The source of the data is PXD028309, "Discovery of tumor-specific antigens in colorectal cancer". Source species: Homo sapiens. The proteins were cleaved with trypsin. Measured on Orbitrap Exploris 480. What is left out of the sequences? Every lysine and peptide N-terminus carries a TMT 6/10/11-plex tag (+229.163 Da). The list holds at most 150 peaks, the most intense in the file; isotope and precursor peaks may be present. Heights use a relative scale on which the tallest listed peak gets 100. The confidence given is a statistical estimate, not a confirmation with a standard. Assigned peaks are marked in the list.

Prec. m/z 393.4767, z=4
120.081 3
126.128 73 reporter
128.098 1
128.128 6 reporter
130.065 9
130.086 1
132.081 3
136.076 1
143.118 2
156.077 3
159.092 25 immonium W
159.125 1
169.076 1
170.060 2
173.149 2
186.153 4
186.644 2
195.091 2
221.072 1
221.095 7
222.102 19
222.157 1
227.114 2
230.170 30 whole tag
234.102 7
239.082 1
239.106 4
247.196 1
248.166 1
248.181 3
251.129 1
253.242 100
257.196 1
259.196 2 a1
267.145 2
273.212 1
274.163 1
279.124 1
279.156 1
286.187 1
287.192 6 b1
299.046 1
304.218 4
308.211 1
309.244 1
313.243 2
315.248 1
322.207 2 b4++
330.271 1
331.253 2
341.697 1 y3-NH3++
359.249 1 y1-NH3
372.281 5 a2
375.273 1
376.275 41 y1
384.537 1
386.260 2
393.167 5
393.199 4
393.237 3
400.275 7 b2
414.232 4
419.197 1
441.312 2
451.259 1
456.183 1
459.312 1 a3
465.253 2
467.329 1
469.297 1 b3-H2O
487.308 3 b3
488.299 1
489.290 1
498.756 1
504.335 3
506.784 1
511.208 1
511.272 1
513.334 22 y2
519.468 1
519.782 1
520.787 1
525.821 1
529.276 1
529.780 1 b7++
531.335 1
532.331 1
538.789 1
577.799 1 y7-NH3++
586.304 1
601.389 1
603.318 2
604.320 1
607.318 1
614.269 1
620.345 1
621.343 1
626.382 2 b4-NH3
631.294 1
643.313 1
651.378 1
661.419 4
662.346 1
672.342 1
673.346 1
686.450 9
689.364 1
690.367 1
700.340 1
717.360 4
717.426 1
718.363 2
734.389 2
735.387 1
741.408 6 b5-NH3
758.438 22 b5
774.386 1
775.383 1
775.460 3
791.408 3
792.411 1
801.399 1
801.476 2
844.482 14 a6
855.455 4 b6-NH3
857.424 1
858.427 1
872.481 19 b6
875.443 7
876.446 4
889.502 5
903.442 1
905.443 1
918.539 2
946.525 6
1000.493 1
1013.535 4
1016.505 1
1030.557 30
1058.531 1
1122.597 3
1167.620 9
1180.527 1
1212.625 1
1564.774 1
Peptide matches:
1. GISRDNWHK | 99%
Precursor error: -0.3 ppm; Explained intensity: 45%; Backbone bonds with an ion: 8 of 8; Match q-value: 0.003; Source protein: Small ribosomal subunit protein eS8 (RPS8, P62241); Order not fixed by the main ion series: none